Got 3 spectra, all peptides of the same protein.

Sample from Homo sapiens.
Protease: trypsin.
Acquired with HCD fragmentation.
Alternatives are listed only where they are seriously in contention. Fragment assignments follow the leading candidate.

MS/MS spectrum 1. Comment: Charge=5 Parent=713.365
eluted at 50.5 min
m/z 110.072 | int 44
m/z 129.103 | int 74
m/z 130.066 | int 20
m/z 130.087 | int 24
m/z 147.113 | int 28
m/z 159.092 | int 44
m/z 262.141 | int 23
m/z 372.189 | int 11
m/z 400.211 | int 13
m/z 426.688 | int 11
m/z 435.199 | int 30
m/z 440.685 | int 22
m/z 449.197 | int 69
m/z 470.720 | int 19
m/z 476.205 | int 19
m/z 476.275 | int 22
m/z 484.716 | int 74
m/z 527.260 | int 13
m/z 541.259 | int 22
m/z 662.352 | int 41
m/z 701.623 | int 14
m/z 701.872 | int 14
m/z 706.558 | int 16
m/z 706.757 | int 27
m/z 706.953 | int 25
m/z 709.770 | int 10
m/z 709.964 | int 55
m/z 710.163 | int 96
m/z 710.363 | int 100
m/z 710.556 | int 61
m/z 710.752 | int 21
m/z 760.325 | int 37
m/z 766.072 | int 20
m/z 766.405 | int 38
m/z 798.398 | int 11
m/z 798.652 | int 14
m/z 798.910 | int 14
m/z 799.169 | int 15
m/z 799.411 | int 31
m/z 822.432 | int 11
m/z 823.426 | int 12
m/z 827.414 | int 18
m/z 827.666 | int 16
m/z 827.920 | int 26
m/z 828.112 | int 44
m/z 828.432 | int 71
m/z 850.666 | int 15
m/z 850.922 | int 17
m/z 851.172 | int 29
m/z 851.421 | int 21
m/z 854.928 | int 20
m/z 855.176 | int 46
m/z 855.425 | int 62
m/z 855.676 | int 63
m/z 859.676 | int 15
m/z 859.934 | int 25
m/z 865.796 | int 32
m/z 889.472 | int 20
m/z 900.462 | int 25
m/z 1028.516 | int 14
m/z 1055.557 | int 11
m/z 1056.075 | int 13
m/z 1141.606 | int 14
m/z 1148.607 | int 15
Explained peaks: 147.113 = y1, 262.141 = y2, 476.275 = y4, 662.352 = y5, 799.411 = y6, 400.211 = y6 2+, 900.462 = y7, 1028.516 = y8, 1141.606 = y9, 1055.557 = y16 2+, 1148.607 = y17 2+, 766.072 = y17 3+, 865.796 = y19 3+, 889.472 = y20 3+, 372.189 = b3, 760.325 = b6, 449.197 = b7 2+, 484.716 = b8 2+, 541.259 = b9 2+, 129.103 = y1-H2O, 130.087 = y1-NH3, 440.685 = b7-NH3 2+, 476.205 = b8-NH3 2+, 709.770 = precursor-H2O 5+, 709.964 = precursor-NH3 5+, 110.072 = imm. H, 159.092 = imm. W, 710.163 = precursor-NH3 5+ 13C, 710.363 = precursor-NH3 5+ 13C2, 766.405 = y17 3+ 13C
Top candidate: KQDWSDHAIWWEQKRQWLLQTHWTLDK
Chance of being right: 0.99

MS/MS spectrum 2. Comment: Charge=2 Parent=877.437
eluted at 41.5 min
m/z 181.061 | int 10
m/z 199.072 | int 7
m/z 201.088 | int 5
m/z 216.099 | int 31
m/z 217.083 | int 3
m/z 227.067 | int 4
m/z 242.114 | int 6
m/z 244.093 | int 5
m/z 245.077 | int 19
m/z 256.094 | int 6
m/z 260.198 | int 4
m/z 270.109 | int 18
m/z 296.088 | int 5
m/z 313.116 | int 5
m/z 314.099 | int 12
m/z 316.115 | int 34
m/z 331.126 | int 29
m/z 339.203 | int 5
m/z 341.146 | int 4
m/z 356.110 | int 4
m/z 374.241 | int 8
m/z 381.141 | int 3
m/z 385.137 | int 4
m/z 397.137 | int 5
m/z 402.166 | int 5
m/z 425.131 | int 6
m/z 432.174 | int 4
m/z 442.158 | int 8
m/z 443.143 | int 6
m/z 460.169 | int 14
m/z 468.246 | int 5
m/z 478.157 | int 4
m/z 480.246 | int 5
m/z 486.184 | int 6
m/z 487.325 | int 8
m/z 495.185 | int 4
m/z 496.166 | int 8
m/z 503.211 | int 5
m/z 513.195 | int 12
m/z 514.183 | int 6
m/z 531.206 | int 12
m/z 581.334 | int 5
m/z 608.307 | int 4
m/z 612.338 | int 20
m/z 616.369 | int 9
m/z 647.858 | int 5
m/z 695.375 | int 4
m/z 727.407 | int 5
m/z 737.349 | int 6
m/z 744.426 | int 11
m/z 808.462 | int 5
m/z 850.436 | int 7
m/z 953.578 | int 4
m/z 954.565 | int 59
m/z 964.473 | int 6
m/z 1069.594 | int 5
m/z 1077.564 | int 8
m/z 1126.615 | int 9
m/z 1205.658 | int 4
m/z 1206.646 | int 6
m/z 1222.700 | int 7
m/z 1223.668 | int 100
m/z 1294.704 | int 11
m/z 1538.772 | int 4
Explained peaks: 260.198 = y2, 374.241 = y3, 487.325 = y4, 616.369 = y5, 744.426 = y6, 954.565 = y8, 1069.594 = y9, 1126.615 = y10, 1223.668 = y11, 612.338 = y11 2+, 1294.704 = y12, 647.858 = y12 2+, 1538.772 = y14, 216.099 = b2, 331.126 = b3, 460.169 = b4, 531.206 = b5, 727.407 = y6-NH3, 1205.658 = y11-H2O, 1206.646 = y11-NH3, 199.072 = b2-NH3, 313.116 = b3-H2O, 314.099 = b3-NH3, 442.158 = b4-H2O, 443.143 = b4-NH3, 513.195 = b5-H2O, 514.183 = b5-NH3, 432.174 = a4, 503.211 = a5, 201.088 = EA internal, 217.083 = DE-CO internal, 227.067 = DE-H2O internal, 244.093 = QD internal, 245.077 = DE internal, 270.109 = PGD internal, 316.115 = DEA internal, 339.203 = PIQ internal, 341.146 = APGD internal, 468.246 = PIQQ[Deamidated] internal, 480.246 = PGDPI internal, 581.334 = PIQQ[Deamidated]L internal, 608.307 = PGDPIQ internal, 695.375 = PIQQ[Deamidated]LN internal
Top candidate: SQDEAPGDPIQQ[Deamidated]LNLK
Chance of being right: 0.98

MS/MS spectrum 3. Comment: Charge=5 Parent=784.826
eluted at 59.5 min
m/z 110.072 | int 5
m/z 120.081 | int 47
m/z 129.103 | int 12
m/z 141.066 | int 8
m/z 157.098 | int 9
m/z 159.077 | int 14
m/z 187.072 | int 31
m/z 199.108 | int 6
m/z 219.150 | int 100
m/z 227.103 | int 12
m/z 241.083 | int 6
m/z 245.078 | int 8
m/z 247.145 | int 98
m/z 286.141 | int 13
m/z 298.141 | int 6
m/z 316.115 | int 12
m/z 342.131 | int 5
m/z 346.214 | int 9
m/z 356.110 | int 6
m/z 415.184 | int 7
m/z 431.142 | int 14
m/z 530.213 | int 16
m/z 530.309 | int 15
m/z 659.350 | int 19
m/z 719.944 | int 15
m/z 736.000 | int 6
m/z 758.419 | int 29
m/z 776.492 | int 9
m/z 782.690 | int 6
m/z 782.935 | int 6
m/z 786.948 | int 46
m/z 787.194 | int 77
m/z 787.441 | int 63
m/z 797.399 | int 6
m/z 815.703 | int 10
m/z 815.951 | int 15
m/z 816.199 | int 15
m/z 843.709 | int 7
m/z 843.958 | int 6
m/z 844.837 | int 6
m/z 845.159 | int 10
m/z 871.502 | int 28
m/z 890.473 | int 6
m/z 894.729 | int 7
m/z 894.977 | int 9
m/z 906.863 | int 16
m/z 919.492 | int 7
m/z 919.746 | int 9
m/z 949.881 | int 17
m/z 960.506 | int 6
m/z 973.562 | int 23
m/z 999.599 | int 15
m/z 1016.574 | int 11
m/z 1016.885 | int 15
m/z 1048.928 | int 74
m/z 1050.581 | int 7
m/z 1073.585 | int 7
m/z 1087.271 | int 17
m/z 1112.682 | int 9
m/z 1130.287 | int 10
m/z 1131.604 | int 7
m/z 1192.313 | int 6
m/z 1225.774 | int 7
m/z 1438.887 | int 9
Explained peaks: 530.309 = y4, 659.350 = y5, 758.419 = y6, 871.502 = y7, 999.599 = y8, 1112.682 = y9, 1225.774 = y10, 1438.887 = y13, 719.944 = y13 2+, 776.492 = y14 2+, 844.837 = y23 3+, 906.863 = y25 3+, 949.881 = y26 3+, 973.562 = y27 3+, 1016.574 = y28 3+, 1048.928 = y29 3+, 1087.271 = y30 3+, 1130.287 = y31 3+, 1192.313 = y33 3+, 247.145 = b2, 346.214 = b3, 219.150 = a2, 129.103 = VG-CO internal, 141.066 = TG-H2O internal, 157.098 = VG internal, 159.077 = TG internal, 187.072 = GE internal, 199.108 = PE-CO internal, 227.103 = PE internal, 245.078 = ED internal, 286.141 = VGE internal, 298.141 = PEA internal, 316.115 = GEE internal, 342.131 = EDP internal, 415.184 = VGEE internal, 431.142 = GEED internal, 110.072 = imm. H, 120.081 = imm. F
Top candidate: VFVGEEDPEAESVTLRVTGESHIGGVLLKIVEQINR
Chance of being right: 0.99

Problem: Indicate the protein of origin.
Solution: Fermitin family homolog 3 (FERMT3, Q86UX7).

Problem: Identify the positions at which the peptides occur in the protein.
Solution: VFVGEEDPEAESVTLRVTGESHIGGVLLKIVEQINR (20-55), KQDWSDHAIWWEQKRQWLLQTHWTLDK (56-82), SQDEAPGDPIQQLNLK (390-405).

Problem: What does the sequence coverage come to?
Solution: A total of 79 of 667 residues (12%).